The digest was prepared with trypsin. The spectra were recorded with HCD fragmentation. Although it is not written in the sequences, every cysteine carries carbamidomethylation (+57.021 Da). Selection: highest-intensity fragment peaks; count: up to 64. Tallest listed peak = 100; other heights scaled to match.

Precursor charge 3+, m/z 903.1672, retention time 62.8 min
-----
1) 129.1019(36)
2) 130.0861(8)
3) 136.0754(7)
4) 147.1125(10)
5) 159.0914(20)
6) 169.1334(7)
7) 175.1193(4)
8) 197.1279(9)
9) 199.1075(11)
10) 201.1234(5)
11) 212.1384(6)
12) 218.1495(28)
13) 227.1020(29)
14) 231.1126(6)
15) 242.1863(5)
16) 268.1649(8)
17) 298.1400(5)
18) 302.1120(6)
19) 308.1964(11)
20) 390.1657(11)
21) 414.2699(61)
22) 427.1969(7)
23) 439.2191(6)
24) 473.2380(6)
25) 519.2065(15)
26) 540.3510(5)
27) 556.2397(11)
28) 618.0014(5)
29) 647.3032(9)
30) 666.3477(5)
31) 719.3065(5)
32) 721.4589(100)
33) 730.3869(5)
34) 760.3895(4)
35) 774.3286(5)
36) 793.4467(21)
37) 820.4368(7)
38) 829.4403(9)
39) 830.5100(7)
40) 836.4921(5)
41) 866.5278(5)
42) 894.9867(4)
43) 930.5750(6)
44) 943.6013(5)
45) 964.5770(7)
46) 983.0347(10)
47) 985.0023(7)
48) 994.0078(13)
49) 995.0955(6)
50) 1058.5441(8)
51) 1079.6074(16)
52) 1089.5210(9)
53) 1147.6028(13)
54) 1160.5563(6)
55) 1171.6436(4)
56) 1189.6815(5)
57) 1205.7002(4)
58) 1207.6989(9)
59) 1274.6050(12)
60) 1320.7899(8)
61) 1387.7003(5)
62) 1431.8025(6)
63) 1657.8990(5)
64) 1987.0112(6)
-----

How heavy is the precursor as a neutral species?
The expression (m/z − 1.00728) × 3 evaluates to 2706.480 Da.

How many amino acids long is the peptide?
Peptide length = 24 residues.

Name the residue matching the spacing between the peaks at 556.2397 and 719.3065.
Gap of 163.0668 observed, consistent with residue mass 163.0633 for tyrosine (Y).

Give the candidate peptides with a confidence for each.
[-17.0265]-QFAPEYEKIANILKDKDPPIPVAK 0.99

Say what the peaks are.
129.1019 y1-H2O
130.0861 y1-NH3
136.0754 immonium Y
147.1125 y1
169.1334 PV-CO internal
197.1279 PV internal
199.1075 PE-CO internal
201.1234 y2-NH3
218.1495 y2
227.1020 PE internal
231.1126 a2
242.1863 KI internal
268.1649 PVA internal
298.1400 APE internal
308.1964 PPI internal
390.1657 PEY internal
414.2699 y4
427.1969 b4
519.2065 PEYE internal
556.2397 b5
647.3032 PEYEK internal
719.3065 b6
721.4589 y7
760.3895 PEYEKI internal
793.4467 y21+++
836.4921 y8
866.5278 y16++
930.5750 y17++
964.5770 y9
985.0023 b17-H2O++
994.0078 b17++
995.0955 y18++
1079.6074 y10
1089.5210 b9
1147.6028 b20++
1160.5563 b10
1189.6815 y21++
1207.6989 y11
1274.6050 b11
1320.7899 y12
1387.7003 b12
1987.0112 b17